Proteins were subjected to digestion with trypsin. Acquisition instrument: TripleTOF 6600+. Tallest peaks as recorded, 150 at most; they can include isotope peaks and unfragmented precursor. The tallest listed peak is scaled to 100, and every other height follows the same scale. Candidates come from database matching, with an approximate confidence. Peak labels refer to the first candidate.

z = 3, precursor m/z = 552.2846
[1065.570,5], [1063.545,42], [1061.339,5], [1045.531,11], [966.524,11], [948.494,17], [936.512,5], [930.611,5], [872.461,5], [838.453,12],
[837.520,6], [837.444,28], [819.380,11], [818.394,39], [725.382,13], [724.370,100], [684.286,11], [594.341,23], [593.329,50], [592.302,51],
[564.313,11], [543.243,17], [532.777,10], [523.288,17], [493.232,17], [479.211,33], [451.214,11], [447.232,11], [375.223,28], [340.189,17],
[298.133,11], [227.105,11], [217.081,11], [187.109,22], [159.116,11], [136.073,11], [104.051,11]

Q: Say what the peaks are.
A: 375.223 -> y3 +VEK, 593.329 -> y5 +AF, 724.370 -> y6 +M, 837.444 -> y7 +I, 1063.545 -> y9 +PE, 187.109 -> b2 +VS, 479.211 -> b4 +EY, 592.302 -> b5 +I, 818.394 -> b7 +PE, 948.494 -> y8-H2O, 1045.531 -> y9-H2O, 159.116 -> a2, 217.081 -> int. SE, 340.189 -> int. IPE, 493.232 -> int. SEYI, 104.051 -> imm(M), 136.073 -> imm(Y), 838.453 -> y7 iso1

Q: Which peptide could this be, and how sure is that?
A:
1) VSEYIPEIMAFVEK | 99%